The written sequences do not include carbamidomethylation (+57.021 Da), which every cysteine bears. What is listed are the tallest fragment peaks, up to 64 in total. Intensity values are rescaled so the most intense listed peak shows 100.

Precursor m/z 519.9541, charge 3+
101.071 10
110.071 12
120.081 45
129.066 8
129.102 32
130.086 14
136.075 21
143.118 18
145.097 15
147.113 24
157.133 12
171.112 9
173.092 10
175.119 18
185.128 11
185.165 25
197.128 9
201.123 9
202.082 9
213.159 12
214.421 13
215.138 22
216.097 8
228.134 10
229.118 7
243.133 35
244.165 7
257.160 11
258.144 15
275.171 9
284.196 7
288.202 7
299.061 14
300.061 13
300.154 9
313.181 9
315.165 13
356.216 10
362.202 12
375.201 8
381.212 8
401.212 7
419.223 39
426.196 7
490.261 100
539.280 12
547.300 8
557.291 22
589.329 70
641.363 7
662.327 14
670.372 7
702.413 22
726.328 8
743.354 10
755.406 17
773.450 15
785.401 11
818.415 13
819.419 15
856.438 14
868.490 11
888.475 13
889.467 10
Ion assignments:
imm(Q) 101.071
int AG 129.066
y1-H2O 129.102
y1-NH3 130.086
int VA-CO 143.118
y1 147.113
int AL-CO 157.133
int VA 171.112
y3-NH3++ 173.092
int AL 185.128
int LV-CO 185.165
int IT-H2O 197.128
a2 201.123
int LV 213.159
int IT 215.138
int TN 216.097
int NI 228.134
b2 229.118
y2-H2O 257.160
y2-NH3 258.144
y2 275.171
int ALV 284.196
int IDA 300.154
int VAGS 315.165
y3 362.202
y4-H2O 401.212
y4 419.223
y5 490.261
b5-H2O 539.280
b5 557.291
y6 589.329
b6 670.372
y7 702.413
y8 773.450
b7 785.401
b8 856.438
y9 888.475
ID: IDITNIDALVAGSQK
P(correct): 0.99
Modified residues: none
Theoretical neutral mass: 1556.8410 Da
Bonds covered: 11 of 14
Observed mass: 1556.840 Da
Stretches of unproven order: I1-D2, I3-N5

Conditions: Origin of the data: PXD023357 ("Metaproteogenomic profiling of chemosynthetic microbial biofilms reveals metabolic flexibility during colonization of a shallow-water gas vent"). Recorded for this sample: organism: microbial mat metagenome (Epsilon- and Gammaproteobacteria); material: filamentous microbial biofilm; setting: shallow-water marine gas vent, about 3 m depth; extract: total protein, Laemmli buffer and urea, in-gel trypsin digest; method: label-free nanoLC-MS/MS, C18, Q Exactive HF, data-dependent acquisition. The peptides come from proteins digested with trypsin.